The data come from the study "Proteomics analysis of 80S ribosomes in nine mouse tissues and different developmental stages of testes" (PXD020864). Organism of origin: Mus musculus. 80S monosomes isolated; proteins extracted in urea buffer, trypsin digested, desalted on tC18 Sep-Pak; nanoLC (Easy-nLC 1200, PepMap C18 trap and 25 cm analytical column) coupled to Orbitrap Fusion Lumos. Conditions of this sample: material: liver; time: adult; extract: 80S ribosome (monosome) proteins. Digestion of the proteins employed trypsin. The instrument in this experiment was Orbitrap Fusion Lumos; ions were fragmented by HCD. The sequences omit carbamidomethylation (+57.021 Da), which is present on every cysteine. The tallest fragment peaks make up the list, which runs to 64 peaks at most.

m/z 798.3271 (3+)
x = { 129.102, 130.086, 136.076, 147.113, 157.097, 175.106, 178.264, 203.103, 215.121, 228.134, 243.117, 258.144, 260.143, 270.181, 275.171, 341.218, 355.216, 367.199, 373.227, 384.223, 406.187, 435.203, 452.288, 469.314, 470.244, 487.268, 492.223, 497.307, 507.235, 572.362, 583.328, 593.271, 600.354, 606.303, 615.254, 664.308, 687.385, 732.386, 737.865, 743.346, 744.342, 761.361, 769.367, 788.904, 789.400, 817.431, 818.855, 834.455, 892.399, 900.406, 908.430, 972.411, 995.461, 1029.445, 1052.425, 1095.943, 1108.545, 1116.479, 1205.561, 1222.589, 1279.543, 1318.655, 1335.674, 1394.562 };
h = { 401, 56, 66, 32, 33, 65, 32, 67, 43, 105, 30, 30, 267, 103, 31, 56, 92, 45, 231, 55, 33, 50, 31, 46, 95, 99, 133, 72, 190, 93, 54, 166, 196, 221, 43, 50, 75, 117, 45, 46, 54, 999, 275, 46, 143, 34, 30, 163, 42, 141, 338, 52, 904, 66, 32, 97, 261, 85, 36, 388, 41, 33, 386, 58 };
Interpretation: TTSCCFGGKDYSEMYVTCAR (very high)
PTMs: only the fixed ones; Chemical formula: C98H149N27O35S4; Monoisotopic mass: 2391.9592 Da; Backbone bonds with an ion: 14 of 19; Source protein: Regucalcin (Rgn, Q64374); Residues: 245-264
Labelled peaks:
Imm-Y: 136.076
a2: 175.106
b2: 203.103
y3: 406.187
y4: 507.235
y5: 606.303
y6: 769.367
y14++: 818.855
y15++: 892.399
y7: 900.406
y16++: 972.411
y8: 1029.445
y17++: 1052.425
y18++: 1095.943
y9: 1116.479
y10: 1279.543
y11: 1394.562